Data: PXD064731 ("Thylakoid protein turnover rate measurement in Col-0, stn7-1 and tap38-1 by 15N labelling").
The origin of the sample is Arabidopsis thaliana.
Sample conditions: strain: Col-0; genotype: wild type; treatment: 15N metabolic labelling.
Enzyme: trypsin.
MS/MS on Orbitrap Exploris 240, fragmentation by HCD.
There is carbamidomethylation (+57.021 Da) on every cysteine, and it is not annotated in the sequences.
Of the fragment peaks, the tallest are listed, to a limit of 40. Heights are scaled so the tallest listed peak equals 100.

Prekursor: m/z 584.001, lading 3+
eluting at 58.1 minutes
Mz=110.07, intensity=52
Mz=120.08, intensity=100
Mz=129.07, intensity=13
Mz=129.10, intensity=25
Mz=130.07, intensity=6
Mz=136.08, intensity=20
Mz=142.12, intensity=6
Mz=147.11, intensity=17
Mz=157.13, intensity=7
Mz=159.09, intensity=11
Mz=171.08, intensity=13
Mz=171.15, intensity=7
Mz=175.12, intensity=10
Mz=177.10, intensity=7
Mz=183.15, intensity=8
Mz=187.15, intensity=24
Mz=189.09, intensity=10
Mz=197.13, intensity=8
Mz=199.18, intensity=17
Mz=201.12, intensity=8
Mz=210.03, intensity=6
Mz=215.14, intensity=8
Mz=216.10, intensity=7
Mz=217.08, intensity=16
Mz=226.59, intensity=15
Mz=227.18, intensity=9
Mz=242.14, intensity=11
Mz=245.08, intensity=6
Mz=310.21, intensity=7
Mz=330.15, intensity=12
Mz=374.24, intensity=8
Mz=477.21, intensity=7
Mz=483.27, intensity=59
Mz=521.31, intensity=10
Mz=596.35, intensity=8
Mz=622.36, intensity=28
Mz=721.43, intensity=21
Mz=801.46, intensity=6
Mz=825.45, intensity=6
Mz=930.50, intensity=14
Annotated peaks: {"147.11": "y1", "374.24": "y3", "521.31": "y4", "622.36": "y5", "721.43": "y6", "801.46": "b7", "930.50": "b8", "129.10": "y1-H2O", "310.21": "PVI internal", "120.08": "imm F"}
Suggested sequence: KFPVITDEVVTFNIK - 99%
PTMs: none; Chemical formula: C83H132N18O23; Theoretical neutral mass: 1748.9713 Da; Backbone bonds with an ion: 7 of 14; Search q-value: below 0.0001; Observed mass: 1748.981 Da